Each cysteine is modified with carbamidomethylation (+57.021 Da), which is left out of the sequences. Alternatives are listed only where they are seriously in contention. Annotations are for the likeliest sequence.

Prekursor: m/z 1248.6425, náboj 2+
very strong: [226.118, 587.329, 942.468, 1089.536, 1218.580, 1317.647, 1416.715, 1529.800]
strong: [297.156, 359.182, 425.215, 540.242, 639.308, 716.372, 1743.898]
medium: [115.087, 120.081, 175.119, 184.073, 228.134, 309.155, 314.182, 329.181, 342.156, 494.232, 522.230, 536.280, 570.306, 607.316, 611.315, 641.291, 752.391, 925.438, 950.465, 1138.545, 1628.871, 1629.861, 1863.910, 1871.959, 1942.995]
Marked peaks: 120.081 (F immonium); 175.119 (y1); 226.118 (internal-PQ); 228.134 (b2); 297.156 (internal-PQA); 329.181 (b3); 359.182 (y2-H2O); 425.215 (internal-PQAQ); 536.280 (b5-H2O); 540.242 (internal-PQAQD); 570.306 (y4-NH3); 587.329 (y4); 607.316 (b6-H2O); 639.308 (internal-PQAQDV); 716.372 (y5); 925.438 (y7-NH3); 942.468 (y7); 950.465 (b9-NH3); 1089.536 (y8); 1218.580 (y9); 1317.647 (y10); 1416.715 (y11); 1529.800 (y12); 1628.871 (y13); 1629.861 (y13 13C); 1743.898 (y14); 1871.959 (y15); 1942.995 (y16)
Match: LNTPQAQDVIVVEFPEEPLW(+15.99)R (confidence 0.60); alternatively LNTPQAQDVIVVEFPEEP(+15.99)LWR (confidence 0.10)
These differ only in where the modification sits.

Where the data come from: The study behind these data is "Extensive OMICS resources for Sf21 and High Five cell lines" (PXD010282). Species listed for the study: Spodoptera frugiperda and Trichoplusia ni. Conditions of this sample: strain: Sf21; material: cells; extract: tryptic peptides, high pH reversed-phase prefractionated; method: MaxQuant Andromeda peak list, HCD FTMS. The protein sample was treated with trypsin for digestion. Note that fragments of known charge are reported as if singly charged.